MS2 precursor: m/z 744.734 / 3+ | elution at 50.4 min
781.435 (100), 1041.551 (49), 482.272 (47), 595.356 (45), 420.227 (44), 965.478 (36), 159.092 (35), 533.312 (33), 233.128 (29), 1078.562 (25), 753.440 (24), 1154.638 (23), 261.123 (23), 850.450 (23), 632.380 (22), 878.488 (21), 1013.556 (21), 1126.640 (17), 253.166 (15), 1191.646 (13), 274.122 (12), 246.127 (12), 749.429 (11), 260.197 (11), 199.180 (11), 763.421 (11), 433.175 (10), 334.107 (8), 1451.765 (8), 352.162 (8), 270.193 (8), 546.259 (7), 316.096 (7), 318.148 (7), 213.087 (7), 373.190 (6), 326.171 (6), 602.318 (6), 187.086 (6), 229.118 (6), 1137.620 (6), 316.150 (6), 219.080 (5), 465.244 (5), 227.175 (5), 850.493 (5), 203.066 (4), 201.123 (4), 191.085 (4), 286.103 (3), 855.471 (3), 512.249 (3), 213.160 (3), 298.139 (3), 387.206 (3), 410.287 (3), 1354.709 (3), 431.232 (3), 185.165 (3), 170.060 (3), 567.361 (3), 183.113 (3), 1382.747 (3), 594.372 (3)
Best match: LRPDIWPYLLDSMVLC(+57.02)LK
Estimated probability: 0.99
Also possible: none
Modifications: carbamidomethylation on C16; Explained intensity: 94%; Bonds covered: 14 of 17; Protein's organism: Plasmodium falciparum; Neutral mass: 2231.180 Da; Order taken from the database: L1-R2, P3-D4, L17-K18
Annotation: 159.092 = W immonium, 185.165 = int. VL-CO, 191.085 = int. SM-CO, 199.180 = int. LL-CO, 201.123 = int. DI-CO, 203.066 = int. DS, 213.087 = int. PD, 213.160 = int. VL, 219.080 = int. SM, 227.175 = int. LL, 229.118 = int. DI, 233.128 = b_4-NH3++, 246.127 = int. LC(+57.02)-CO, 253.166 = b_2-NH3, 260.197 = y_2, 261.123 = int. PY, 270.193 = b_2, 274.122 = int. LC(+57.02), 298.139 = int. LDS-H2O, 316.096 = int. DSM-H2O, 316.150 = int. LDS, 318.148 = int. SMV, 326.171 = int. PDI, 334.107 = int. DSM, 373.190 = int. VLC(+57.02), 387.206 = int. LC(+57.02)L, 420.227 = y_3, 431.232 = b_7-NH3++, 433.175 = int. DSMV, 465.244 = b_4-NH3, 482.272 = b_4, 512.249 = int. PDIW, 533.312 = y_4, 567.361 = a_5, 595.356 = b_5, 602.318 = int. PYLLD, 632.380 = y_5, 753.440 = a_6, 763.421 = y_6, 781.435 = b_6, 850.450 = y_7, 850.493 = a_7, 878.488 = b_7, 965.478 = y_8, 1013.556 = a_8, 1041.551 = b_8, 1078.562 = y_9, 1126.640 = a_9, 1154.638 = b_9, 1191.646 = y_10, 1354.709 = y_11, 1382.747 = b_11, 1451.765 = y_12

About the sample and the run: This sample is of Plasmodium falciparum 3D7 origin. Sample details: strain: 3D7; genotype: PfMed31 HA-tagged; treatment: bait: PfMed31-HA. The protease used was trypsin. Acquisition instrument: Q Exactive.